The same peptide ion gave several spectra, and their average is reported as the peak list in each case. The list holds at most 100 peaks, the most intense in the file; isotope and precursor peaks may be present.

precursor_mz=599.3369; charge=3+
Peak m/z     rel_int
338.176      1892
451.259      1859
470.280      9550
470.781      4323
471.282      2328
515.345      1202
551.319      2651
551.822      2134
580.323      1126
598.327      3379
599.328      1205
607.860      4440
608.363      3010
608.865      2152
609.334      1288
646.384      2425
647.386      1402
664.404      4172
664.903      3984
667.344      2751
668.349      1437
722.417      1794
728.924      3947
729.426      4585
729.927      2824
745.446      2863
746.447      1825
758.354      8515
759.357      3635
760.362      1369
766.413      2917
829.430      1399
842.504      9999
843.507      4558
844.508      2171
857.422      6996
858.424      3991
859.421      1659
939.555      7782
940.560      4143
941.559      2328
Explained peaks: 338.176 is b_3; 451.259 is b_4; 470.280 is y_9²⁺; 470.781 is y_9²⁺ M+1; 471.282 is y_9²⁺ M+2; 515.345 is y_5; 599.328 is p³⁺; 609.334 is int. PPVMIA; 646.384 is y_6; 647.386 is y_6 M+1; 745.446 is y_7; 746.447 is y_7 M+1; 758.354 is b_6; 759.357 is b_6 M+1; 760.362 is b_6 M+2; 829.430 is a_7; 842.504 is y_8; 843.507 is y_8 M+1; 844.508 is y_8 M+2; 857.422 is b_7; 858.424 is b_7 M+1; 859.421 is b_7 M+2; 939.555 is y_9; 940.560 is y_9 M+1; 941.559 is y_9 M+2
Leading candidate: VTHLFC[Carbamidomethyl]VPPVMIALAK, 99%
Modified residues: carbamidomethylation on C6; Formula: C84H138N20O19S2; Intensity explained: 66%; Stretches of unproven order: V1-H3, F5-C6, I12-K16

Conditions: The sample was taken from Zea mays. Precursors were fragmented using CID.